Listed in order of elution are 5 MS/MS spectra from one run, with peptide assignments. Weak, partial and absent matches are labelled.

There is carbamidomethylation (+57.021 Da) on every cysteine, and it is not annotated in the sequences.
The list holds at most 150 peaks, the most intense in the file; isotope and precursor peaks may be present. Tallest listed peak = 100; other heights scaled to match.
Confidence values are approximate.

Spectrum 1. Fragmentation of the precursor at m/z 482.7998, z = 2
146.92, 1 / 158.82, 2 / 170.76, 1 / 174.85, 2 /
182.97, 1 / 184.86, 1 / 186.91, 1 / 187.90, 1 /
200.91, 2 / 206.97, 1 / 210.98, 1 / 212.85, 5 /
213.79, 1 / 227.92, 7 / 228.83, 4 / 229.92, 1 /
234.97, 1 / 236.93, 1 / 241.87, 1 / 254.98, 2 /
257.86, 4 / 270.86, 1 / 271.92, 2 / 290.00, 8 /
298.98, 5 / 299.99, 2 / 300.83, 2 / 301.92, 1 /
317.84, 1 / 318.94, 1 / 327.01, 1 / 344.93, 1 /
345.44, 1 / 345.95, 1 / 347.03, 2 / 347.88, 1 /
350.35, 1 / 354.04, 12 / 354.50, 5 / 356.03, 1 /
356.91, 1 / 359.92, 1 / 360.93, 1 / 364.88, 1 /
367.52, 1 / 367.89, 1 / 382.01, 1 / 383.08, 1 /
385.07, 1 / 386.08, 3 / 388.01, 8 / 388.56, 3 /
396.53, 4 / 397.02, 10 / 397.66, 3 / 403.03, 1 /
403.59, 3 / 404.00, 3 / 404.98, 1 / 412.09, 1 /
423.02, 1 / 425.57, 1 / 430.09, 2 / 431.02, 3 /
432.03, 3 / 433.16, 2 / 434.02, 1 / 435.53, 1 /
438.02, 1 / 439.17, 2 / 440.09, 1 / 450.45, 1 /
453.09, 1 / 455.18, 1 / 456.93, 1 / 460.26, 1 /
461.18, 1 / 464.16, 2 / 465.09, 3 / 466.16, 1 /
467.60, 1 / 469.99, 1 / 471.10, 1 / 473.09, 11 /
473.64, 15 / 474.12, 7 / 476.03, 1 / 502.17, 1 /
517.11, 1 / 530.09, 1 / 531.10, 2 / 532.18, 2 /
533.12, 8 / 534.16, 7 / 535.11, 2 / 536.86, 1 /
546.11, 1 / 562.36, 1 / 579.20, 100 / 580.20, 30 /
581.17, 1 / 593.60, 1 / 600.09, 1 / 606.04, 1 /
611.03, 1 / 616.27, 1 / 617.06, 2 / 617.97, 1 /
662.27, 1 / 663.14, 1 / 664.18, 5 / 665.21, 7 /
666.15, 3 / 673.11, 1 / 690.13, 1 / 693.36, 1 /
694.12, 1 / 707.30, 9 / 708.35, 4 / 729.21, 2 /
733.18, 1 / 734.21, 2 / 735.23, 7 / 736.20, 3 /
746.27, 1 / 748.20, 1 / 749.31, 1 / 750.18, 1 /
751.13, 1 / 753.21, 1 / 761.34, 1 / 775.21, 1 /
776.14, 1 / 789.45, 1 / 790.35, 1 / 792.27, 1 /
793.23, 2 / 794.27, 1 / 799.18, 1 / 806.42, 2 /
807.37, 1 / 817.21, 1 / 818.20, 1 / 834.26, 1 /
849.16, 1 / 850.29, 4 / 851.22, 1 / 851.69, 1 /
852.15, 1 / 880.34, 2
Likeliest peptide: SAVKPPIPR (prob. 0.45) or SAVKPPLPR (prob. 0.45)
The sequence fits with Ile and with Leu.
Fragment assignments (first sequence): 271.92 = y(2), 579.20 = y(5), 707.30 = y(6), 354.04 = y(6)^2, 158.82 = b(2), 386.08 = b(4), 473.64 = p-H2O^2, 708.35 = y(6) isotope

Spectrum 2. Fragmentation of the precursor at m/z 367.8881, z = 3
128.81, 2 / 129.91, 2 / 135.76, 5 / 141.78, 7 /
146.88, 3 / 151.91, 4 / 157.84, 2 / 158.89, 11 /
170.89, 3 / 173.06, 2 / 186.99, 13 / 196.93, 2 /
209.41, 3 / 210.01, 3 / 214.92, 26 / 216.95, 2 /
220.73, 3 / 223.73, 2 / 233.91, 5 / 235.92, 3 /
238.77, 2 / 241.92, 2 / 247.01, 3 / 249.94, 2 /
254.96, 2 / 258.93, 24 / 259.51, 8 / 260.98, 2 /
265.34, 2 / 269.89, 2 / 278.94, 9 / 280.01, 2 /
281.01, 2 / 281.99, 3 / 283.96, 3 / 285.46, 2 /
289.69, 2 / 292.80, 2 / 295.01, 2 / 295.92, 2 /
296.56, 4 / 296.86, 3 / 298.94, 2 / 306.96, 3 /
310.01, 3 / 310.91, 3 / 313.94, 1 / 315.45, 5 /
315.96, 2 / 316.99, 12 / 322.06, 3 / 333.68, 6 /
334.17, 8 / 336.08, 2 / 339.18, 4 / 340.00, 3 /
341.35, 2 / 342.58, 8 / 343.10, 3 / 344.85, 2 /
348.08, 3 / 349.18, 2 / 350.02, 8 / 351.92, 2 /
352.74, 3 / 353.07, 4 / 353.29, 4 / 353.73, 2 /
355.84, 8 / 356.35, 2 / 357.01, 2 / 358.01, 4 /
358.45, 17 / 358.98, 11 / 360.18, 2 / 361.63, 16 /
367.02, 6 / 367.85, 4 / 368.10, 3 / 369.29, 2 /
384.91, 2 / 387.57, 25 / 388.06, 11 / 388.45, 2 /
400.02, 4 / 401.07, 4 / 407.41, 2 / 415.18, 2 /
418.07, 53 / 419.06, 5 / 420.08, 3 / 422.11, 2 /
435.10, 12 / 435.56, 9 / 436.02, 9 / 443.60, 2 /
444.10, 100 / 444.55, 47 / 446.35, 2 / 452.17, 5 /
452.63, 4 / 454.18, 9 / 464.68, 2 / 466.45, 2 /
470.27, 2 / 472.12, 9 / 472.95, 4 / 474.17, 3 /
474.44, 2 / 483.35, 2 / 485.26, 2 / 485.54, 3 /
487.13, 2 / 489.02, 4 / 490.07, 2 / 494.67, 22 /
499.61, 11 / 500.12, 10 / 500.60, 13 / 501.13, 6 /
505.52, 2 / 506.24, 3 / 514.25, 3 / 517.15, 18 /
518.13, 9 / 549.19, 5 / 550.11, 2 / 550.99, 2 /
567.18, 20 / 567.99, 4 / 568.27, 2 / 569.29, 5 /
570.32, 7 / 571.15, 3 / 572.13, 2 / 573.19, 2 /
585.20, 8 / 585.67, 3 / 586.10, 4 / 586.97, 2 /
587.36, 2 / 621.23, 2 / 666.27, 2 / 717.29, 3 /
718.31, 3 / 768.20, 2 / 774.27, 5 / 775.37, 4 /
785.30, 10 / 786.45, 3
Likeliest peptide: unassigned

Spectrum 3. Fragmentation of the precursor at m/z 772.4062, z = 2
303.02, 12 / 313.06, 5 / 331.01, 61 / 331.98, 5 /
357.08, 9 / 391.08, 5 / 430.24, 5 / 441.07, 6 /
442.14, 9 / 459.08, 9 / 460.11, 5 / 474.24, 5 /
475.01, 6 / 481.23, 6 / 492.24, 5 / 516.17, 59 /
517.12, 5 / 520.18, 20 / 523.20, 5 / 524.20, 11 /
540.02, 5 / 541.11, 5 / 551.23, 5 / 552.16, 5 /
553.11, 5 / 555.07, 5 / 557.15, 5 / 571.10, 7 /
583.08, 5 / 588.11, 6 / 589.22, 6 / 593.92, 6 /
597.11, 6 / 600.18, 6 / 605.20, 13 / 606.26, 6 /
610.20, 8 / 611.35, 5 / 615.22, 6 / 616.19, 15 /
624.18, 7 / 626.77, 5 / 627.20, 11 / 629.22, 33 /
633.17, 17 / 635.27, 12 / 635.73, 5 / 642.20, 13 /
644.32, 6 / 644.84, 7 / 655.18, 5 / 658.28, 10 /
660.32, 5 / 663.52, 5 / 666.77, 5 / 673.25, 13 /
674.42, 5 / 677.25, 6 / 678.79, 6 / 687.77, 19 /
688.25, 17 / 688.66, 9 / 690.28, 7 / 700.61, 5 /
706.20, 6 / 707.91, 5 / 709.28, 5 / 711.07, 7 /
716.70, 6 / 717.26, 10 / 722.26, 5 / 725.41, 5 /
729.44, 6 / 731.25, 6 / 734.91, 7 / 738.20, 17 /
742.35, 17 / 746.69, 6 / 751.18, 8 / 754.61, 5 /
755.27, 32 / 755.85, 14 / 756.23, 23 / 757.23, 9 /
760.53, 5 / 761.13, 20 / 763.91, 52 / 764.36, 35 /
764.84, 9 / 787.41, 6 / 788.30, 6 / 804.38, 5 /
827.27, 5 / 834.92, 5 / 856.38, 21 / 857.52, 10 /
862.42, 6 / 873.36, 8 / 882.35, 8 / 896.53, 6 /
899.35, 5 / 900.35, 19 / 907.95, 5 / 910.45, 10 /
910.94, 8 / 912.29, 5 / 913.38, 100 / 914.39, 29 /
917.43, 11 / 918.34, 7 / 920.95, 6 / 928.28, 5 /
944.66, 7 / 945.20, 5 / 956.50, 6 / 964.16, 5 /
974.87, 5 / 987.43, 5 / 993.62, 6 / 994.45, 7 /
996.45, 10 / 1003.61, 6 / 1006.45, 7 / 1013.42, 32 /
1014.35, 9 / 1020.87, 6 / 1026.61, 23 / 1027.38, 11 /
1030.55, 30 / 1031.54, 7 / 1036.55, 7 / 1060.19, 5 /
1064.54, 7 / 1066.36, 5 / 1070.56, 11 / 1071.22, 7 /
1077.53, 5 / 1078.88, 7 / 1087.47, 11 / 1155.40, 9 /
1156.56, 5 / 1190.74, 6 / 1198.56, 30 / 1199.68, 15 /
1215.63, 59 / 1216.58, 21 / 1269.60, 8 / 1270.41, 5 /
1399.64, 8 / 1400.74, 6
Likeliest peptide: unknown

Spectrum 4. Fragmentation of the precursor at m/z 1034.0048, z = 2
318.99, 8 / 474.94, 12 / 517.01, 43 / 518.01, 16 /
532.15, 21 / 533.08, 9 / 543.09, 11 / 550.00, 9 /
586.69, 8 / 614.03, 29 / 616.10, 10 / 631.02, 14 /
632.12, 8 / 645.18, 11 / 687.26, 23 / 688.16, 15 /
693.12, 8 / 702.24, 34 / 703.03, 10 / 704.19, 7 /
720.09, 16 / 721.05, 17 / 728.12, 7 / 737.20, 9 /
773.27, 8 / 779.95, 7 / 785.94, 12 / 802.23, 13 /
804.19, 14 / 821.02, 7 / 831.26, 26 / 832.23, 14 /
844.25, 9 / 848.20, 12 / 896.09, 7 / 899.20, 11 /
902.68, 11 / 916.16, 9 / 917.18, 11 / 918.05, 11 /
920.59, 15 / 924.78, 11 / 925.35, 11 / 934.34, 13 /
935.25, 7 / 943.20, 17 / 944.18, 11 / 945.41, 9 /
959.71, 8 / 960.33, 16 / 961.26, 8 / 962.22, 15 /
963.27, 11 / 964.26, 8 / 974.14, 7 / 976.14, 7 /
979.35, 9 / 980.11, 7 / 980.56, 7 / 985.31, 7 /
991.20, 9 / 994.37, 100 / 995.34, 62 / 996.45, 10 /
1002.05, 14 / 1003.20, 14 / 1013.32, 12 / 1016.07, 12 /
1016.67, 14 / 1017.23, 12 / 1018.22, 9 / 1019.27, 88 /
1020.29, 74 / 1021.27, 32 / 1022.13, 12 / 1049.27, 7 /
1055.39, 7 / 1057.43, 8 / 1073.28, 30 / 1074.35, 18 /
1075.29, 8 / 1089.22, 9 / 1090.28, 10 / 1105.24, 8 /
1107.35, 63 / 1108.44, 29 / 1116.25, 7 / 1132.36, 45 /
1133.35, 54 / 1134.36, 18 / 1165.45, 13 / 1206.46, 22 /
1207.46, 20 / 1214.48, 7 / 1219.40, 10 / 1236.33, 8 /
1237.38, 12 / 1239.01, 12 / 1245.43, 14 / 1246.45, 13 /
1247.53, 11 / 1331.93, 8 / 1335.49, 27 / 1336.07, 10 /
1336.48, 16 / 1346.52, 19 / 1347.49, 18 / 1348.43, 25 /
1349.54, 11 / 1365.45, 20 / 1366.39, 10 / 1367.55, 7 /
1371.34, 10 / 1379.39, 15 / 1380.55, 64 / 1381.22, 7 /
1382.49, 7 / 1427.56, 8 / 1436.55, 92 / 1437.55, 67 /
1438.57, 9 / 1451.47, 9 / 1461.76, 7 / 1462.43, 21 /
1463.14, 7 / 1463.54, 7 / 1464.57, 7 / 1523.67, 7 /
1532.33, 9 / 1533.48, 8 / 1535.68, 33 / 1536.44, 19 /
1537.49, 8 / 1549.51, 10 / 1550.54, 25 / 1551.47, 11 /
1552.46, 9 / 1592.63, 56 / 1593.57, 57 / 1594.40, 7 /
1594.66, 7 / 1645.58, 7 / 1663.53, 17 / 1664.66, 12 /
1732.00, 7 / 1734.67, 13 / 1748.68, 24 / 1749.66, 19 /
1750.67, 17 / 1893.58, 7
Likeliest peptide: SMNAAGVTEVIYEGINVGDK (prob. 0.60) or AM[Oxidation]NAAGVTEVIYEGINVGDK (prob. 0.40)
The evidence is split between these peptides.
Fragment assignments (first sequence): 318.99 = y(3), 645.18 = y(6), 702.24 = y(7), 831.26 = y(8), 994.37 = y(9), 1107.35 = y(10), 1206.46 = y(11), 1335.49 = y(12), 1436.55 = y(13), 1535.68 = y(14), 1592.63 = y(15), 1734.67 = y(17), 924.78 = y(18)^2, 474.94 = b(5), 631.02 = b(7), 960.33 = b(10), 1073.28 = b(11), 1236.33 = b(12), 1365.45 = b(13), 1748.68 = b(17), 614.03 = b(7)-NH3, 844.25 = b(9)-NH3, 1055.39 = b(11)-H2O, 1219.40 = b(12)-NH3, 1348.43 = b(13)-NH3, 532.15 = y(5) or b(6), 832.23 = y(8) isotope, 961.26 = b(10) isotope, 995.34 = y(9) isotope, 1074.35 = b(11) isotope, 1108.44 = y(10) isotope, 1207.46 = y(11) isotope, 1349.54 = b(13)-NH3 isotope, 1366.39 = b(13) isotope, 1437.55 = y(13) isotope, 1593.57 = y(15) isotope, 1749.66 = b(17) isotope

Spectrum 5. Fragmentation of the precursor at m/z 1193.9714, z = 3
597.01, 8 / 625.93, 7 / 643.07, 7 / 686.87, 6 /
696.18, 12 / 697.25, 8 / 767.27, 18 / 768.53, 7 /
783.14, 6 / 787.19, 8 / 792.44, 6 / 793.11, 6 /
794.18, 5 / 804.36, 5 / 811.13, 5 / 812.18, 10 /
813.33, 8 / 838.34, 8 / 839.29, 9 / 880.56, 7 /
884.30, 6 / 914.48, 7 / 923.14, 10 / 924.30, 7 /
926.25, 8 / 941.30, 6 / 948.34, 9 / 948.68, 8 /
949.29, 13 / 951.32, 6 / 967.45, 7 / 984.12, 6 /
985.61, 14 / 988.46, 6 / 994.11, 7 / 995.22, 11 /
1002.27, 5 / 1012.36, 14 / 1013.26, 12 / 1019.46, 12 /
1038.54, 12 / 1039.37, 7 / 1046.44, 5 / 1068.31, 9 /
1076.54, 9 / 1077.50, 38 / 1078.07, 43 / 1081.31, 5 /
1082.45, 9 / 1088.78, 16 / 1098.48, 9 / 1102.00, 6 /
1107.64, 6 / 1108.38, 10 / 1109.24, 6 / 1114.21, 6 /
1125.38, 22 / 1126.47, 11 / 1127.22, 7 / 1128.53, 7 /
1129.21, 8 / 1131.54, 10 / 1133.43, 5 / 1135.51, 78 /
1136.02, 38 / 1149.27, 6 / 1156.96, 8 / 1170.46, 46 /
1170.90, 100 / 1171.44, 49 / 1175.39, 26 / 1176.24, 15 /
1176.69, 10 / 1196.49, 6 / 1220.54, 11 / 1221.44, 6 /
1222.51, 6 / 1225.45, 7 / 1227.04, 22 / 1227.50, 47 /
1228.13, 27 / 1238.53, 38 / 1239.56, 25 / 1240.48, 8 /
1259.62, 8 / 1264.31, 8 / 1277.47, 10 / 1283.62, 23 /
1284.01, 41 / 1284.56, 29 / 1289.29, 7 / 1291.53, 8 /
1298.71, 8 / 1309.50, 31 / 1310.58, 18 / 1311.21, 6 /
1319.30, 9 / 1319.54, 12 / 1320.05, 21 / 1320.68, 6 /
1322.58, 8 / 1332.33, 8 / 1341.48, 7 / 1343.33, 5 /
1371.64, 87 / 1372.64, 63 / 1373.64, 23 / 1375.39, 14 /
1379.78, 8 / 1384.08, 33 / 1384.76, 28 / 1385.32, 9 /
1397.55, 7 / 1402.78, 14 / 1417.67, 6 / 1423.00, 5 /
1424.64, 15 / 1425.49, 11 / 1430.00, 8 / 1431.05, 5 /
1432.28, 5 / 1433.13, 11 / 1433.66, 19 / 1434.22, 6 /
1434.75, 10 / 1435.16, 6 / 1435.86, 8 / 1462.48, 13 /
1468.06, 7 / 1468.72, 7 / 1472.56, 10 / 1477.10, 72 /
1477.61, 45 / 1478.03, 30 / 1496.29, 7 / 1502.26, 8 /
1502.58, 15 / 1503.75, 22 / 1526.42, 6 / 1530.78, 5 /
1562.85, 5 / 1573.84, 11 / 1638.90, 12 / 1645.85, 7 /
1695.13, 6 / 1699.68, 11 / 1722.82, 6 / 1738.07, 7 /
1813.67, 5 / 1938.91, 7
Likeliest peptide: ISDPNVSVEALIADPAETVAAMPVIGAAHAQIALPK (prob. 0.90)
Fragment assignments: 948.68 = y(9), 1019.46 = y(10), 1076.54 = y(11), 1136.02 = y(23)^2, 1171.44 = y(24)^2, 1228.13 = y(25)^2, 1384.76 = y(28)^2, 1477.61 = y(30)^2, 1012.36 = b(10), 1238.53 = b(12), 1309.50 = b(13), 1424.64 = b(14), 1098.48 = b(22)^2, 1107.64 = b(11)-H2O, 1503.75 = b(15)-H2O, 985.61 = y(20)-H2O^2 or y(30)^3, 1239.56 = b(12) isotope, 1310.58 = b(13) isotope, 1425.49 = b(14) isotope

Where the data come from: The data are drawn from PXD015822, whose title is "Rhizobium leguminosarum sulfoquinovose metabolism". The sample comes from Rhizobium cf. leguminosarum. Experimental condition: material: whole cell lysate; treatment: sulfoquinovose. Digestion enzyme: trypsin. Instrument used: LTQ Orbitrap Elite. Fragmentation used: CID. Low-resolution MS/MS; allow 0.5 m/z on fragment masses.